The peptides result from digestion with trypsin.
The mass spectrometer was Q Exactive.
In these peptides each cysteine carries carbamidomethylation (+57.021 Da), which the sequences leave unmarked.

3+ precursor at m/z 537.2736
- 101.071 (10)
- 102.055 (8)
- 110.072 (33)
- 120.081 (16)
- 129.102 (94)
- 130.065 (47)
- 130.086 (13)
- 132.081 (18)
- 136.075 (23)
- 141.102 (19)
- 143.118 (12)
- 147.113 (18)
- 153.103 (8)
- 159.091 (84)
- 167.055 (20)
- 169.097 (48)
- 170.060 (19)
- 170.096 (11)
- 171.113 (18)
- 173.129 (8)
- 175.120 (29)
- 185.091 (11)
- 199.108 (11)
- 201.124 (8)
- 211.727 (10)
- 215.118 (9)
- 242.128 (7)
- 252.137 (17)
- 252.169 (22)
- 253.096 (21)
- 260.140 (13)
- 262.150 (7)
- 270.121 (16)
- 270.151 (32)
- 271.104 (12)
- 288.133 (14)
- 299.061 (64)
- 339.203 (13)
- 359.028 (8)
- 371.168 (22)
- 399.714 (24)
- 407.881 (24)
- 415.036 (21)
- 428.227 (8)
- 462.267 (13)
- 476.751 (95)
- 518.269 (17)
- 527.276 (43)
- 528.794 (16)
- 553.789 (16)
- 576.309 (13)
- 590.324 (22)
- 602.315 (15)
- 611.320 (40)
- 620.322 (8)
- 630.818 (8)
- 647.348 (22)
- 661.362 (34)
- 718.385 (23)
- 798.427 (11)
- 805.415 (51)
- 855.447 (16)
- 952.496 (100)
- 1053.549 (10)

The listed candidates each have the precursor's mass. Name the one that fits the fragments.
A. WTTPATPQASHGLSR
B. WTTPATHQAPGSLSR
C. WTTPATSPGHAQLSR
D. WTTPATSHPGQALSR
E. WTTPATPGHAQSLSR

Candidate E.

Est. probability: 99%
Peak identities: 101.07 [immonium Q] | 110.07 [immonium H] | 141.10 [internal PA-CO] | 159.09 [immonium W] | 169.10 [internal PA] | 171.11 [internal TP-CO] | 173.13 [internal SL-CO] | 175.12 [y1] | 199.11 [internal TP] | 201.12 [internal SL] | 260.14 [a2] | 262.15 [y2] | 270.12 [b2-H2O] | 288.13 [b2] | 371.17 [b3-H2O] | 399.71 [y7²⁺] | 407.88 [y12³⁺] | 428.23 [y8²⁺] | 462.27 [y4] | 476.75 [y9²⁺] | 518.27 [y10-H2O²⁺] | 527.28 [y10²⁺] | 553.79 [y11-H2O²⁺] | 590.32 [y5] | 602.32 [y12-H2O²⁺] | 611.32 [y12²⁺] | 661.36 [y6] | 798.43 [y7] | 855.45 [y8] | 952.50 [y9] | 1053.55 [y10]